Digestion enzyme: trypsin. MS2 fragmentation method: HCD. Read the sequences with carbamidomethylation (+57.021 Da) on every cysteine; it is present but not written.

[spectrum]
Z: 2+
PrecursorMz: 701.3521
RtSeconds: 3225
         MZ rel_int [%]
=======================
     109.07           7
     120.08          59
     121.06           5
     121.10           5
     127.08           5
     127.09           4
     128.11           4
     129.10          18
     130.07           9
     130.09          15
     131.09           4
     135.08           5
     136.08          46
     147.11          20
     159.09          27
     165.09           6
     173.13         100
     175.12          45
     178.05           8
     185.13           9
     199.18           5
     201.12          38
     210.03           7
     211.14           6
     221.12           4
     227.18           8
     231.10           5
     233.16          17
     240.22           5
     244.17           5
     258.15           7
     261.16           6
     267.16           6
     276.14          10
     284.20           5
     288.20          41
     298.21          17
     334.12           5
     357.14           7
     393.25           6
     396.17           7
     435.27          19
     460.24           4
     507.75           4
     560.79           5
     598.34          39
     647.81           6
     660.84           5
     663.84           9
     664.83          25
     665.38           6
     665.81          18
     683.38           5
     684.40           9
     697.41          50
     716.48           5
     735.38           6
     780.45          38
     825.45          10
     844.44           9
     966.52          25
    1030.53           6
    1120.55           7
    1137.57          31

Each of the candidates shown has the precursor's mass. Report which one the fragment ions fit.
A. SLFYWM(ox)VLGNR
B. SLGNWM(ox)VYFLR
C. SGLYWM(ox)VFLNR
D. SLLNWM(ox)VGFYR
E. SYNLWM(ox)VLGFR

The answer is SLGNWM(ox)VYFLR, option B.

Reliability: very high
Fragment assignments:
- 175.12: y1+
- 288.20: y2+
- 435.27: y3+
- 598.34: y4+
- 697.41: y5+
- 844.44: y6+
- 1030.53: y7+
- 201.12: b2+
- 258.15: b3+
- 780.45: y6-CH4SO+
- 966.52: y7-CH4SO+
- 173.13: a2+
- 233.16: FL-CO internal
- 261.16: FL internal
- 120.08: Imm-F
- 136.08: Imm-Y
- 159.09: Imm-W